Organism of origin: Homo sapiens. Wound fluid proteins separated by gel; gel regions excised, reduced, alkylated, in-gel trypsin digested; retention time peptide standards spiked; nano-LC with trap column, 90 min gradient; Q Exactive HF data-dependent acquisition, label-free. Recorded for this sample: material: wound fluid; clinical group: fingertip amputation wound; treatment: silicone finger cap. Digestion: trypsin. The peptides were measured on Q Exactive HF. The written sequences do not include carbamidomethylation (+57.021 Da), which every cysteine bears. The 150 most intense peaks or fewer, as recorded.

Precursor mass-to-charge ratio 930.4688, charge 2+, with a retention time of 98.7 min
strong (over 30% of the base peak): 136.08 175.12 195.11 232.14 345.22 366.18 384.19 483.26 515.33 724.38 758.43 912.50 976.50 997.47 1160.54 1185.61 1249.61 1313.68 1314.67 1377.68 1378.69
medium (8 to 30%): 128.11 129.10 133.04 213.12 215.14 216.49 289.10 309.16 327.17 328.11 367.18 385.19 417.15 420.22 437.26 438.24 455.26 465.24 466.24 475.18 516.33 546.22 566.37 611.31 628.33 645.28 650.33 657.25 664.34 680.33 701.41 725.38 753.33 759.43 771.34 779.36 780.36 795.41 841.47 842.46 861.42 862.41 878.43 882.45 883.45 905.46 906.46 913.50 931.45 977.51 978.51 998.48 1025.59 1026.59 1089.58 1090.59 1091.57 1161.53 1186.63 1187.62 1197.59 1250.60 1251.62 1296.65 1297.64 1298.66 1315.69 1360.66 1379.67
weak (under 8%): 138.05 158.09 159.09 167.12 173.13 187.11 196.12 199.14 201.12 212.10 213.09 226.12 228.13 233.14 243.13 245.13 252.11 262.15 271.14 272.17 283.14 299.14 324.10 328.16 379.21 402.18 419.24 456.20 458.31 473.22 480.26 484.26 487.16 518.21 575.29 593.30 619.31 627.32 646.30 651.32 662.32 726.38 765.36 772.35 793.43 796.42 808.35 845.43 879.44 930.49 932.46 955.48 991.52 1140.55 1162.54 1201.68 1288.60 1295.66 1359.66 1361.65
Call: (ac)-LGNGVQCLAM(ox)GWGLLGR (prob. 55%) / other (prob. 45%)
Precursor neutral mass: 1858.923 Da
Assignments:
| m/z | ion |
|---|---|
| 128.11 | a1 |
| 133.04 | imm. C(cam) |
| 158.09 | y1-NH3 |
| 159.09 | imm. W |
| 175.12 | y1 |
| 195.11 | b2-H2O |
| 196.12 | b2-H2O M+1 |
| 213.12 | b2 |
| 228.13 | int. VQ |
| 232.14 | y2 |
| 233.14 | y2 M+1 |
| 271.14 | int. NGV |
| 289.10 | int. QC |
| 309.16 | b3-H2O |
| 327.17 | b3 |
| 328.16 | int. GNGV |
| 345.22 | y3 |
| 366.18 | b4-H2O |
| 367.18 | b4-H2O M+1 |
| 384.19 | b4 |
| 385.19 | b4 M+1 |
| 402.18 | int. QCL |
| 455.26 | a5 |
| 458.31 | y4 |
| 465.24 | b5-H2O |
| 473.22 | int. QCLA |
| 483.26 | b5 |
| 484.26 | b5 M+1 |
| 515.33 | y5 |
| 516.33 | y5 M+1 |
| 593.30 | b6-H2O |
| 611.31 | b6 |
| 701.41 | y6 |
| 753.33 | b7-H2O |
| 758.43 | y7 |
| 759.43 | y7 M+1 |
| 771.34 | b7 |
| 772.35 | b7 M+1 |
| 841.47 | y8-CH4SO |
| 905.46 | y8 |
| 906.46 | y8 M+1 |
| 912.50 | y9-CH4SO |
| 976.50 | y9 |
| 977.51 | y9 M+1 |
| 978.51 | y9 M+2 |
| 1025.59 | y10-CH4SO |
| 1026.59 | y10-CH4SO M+1 |
| 1089.58 | y10 |
| 1090.59 | y10 M+1 |
| 1185.61 | y11-CH4SO |
| 1249.61 | y11 |
| 1250.60 | y11 M+1 |
| 1251.62 | y11 M+2 |
| 1313.68 | y12-CH4SO |
| 1314.67 | y12-CH4SO M+1 |
| 1360.66 | y12-NH3 |
| 1361.65 | y12-NH3 M+1 |
| 1377.68 | y12 |
| 1378.69 | y12 M+1 |